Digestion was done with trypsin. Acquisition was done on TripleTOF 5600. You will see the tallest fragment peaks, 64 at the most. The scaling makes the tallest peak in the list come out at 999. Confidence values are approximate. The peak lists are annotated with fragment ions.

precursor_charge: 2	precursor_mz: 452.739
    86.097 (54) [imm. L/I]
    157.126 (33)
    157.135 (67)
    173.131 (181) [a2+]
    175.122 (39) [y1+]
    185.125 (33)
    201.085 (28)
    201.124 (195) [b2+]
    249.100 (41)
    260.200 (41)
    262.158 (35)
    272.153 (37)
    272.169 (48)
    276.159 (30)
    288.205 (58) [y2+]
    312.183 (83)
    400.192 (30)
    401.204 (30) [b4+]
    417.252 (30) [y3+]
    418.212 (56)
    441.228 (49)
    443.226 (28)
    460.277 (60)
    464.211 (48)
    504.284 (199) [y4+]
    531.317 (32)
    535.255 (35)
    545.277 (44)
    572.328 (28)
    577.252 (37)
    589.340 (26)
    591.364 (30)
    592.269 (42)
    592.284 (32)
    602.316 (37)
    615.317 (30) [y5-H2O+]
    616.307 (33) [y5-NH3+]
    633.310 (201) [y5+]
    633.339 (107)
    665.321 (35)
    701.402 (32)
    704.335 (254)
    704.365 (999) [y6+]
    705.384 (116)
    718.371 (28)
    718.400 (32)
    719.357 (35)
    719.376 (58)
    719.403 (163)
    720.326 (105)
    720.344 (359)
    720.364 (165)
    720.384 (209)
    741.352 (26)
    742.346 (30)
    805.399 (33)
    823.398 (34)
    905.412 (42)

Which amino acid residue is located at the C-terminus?
Arginine, i.e. R.

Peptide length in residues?
A total of 8 residues.

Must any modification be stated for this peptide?
None.

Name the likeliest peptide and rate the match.
1. SLAESELR: almost certain, 99%

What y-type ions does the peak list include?
y1, y2, y3, y4, y5 and y6.